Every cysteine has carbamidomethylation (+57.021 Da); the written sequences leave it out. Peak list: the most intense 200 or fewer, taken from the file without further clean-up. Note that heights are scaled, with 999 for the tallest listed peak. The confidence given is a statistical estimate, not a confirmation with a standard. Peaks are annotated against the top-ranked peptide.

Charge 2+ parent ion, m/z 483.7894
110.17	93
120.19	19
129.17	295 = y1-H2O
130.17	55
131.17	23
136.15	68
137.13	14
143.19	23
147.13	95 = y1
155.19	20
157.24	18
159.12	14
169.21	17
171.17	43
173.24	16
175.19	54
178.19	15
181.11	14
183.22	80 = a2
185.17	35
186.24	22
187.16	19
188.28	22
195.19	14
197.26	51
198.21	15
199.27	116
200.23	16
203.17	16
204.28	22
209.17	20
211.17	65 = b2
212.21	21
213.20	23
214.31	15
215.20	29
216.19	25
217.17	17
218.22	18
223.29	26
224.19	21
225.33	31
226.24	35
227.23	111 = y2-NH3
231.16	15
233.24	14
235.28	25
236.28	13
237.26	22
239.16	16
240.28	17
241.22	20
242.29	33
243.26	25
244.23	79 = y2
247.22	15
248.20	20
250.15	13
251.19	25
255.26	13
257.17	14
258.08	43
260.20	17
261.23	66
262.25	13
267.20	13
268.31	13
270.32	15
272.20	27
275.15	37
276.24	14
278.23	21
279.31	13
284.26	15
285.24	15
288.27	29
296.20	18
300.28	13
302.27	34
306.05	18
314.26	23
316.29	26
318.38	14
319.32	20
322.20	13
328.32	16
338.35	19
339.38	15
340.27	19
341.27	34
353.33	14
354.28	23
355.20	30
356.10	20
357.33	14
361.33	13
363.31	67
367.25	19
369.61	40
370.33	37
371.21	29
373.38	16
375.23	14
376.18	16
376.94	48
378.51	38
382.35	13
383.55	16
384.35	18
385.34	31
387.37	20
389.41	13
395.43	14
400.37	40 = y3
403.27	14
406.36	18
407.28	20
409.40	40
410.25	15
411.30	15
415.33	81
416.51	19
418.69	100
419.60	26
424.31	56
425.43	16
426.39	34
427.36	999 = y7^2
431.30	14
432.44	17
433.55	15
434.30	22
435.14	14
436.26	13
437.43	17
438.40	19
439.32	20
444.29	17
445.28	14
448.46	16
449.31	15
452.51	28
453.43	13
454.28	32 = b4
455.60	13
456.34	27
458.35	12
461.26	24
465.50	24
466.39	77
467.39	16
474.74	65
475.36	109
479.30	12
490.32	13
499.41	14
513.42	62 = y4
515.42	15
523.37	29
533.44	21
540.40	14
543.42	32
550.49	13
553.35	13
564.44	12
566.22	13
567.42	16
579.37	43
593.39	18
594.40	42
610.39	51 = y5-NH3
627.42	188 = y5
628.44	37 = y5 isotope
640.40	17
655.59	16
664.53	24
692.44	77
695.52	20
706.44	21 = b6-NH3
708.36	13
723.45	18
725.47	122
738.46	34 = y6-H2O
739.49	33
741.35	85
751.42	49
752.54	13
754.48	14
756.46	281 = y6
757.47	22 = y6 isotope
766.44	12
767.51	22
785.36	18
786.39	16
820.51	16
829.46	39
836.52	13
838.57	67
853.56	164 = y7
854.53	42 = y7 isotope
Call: LPENLRPK
P(correct): 99%
Modified residues: none
Precursor mass error: -1.6 ppm
Backbone bonds with an ion: 7 of 7
Precursor neutral mass: 965.564 Da
Order not fixed by the main ion series: none

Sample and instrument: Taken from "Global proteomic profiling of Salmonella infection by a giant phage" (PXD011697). Taxonomy: Salmonella phage SPN3US. Recorded for this sample: material: cells; medium: M9CA medium with glucose. Protease used: trypsin. The mass spectrometer used for acquisition was Orbitrap Fusion Lumos. Fragment tolerance: 0.5 m/z.